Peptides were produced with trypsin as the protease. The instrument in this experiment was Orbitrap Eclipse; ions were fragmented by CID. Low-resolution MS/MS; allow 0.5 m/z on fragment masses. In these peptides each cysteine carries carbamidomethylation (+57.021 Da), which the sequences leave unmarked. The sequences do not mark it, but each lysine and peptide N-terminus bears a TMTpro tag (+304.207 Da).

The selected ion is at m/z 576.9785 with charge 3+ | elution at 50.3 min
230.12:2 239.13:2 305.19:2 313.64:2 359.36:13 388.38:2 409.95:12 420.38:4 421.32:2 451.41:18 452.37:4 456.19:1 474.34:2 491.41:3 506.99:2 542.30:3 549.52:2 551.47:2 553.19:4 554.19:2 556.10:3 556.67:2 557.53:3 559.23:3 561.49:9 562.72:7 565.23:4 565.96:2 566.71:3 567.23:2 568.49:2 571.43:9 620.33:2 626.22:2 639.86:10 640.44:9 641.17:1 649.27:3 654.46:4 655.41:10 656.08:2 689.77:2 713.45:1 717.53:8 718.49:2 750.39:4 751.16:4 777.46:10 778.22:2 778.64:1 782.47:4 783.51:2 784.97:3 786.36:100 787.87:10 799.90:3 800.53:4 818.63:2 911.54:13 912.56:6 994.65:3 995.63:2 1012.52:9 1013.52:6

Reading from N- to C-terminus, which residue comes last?
Residue: lysine (K).

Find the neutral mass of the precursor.
A neutral mass of 1727.914 Da follows from (m/z − 1.00728) × 3.

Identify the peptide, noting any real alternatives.
WYQETHEK
P(correct): 99%

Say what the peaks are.
y1	451.41
y3	717.53
y4^2	409.95
y5^2	474.34
b1	491.41
b2	654.46
b3	782.47
b4	911.54
b5	1012.52
b7^2	639.86
y4-18	800.53
b5-18	994.65
y3^2 or y6^3	359.36
p-18^3	571.43
y1 M+1	452.37
y3 M+1	718.49
b3 M+1	783.51
b4 M+1	912.56
b5-18 M+1	995.63
b5 M+1	1013.52

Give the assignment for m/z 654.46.
m/z 654.46 is assigned as b2, that is, the first 2 residues (WY), charge 1+.

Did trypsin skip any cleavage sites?
Missed cleavages: none.